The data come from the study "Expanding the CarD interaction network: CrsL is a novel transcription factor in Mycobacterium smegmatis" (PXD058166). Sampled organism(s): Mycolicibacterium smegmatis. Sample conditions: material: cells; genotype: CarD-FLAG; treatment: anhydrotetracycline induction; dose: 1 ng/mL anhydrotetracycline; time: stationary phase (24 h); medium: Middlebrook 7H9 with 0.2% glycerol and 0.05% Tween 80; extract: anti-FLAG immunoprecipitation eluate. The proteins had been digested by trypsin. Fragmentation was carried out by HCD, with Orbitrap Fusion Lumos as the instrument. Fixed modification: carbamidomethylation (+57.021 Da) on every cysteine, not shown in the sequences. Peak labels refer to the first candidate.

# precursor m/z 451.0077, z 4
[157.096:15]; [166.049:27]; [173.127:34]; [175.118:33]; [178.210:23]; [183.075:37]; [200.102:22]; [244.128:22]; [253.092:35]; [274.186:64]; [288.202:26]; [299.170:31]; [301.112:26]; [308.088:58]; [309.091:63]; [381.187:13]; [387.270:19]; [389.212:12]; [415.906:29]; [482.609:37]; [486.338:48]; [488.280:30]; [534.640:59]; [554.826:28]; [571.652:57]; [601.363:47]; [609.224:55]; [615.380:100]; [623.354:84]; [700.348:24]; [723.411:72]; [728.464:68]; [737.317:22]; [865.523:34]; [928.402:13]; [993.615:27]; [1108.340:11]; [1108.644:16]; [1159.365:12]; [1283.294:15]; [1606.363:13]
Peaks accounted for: 175.118 -> y1 +R | 274.186 -> y2 +V | 387.270 -> y3 +I | 486.338 -> y4 +V | 615.380 -> y5 +E | 728.464 -> y6 +I | 865.523 -> y7 +H | 993.615 -> y8 +K | 1108.644 -> y9 +D | 554.826 -> y9(2+) | 623.354 -> y10(2+) +H | 415.906 -> y10(3+) | 723.411 -> y12(2+) +SI | 482.609 -> y12(3+) | 534.640 -> y14(3+) +GV | 200.102 -> b2 +AQ | 183.075 -> b2-17 | 157.096 -> int. GV | 244.128 -> int. DK | 253.092 -> int. HD | 381.187 -> int. HDK
Top candidate: AQGVSIHDKHIEVIVR (prob. 0.99)
Chemical formula: C79H133N25O23; Error: +0.6 ppm; Explained intensity: 59%; Backbone bonds with an ion: 12 of 15; From protein: DNA-directed RNA polymerase subunit beta' (rpoC, A0QS66); Organism: Mycolicibacterium smegmatis; Precursor neutral mass: 1800.002 Da; Order not fixed by the main ion series: A1-Q2, G3-V4, S5-I6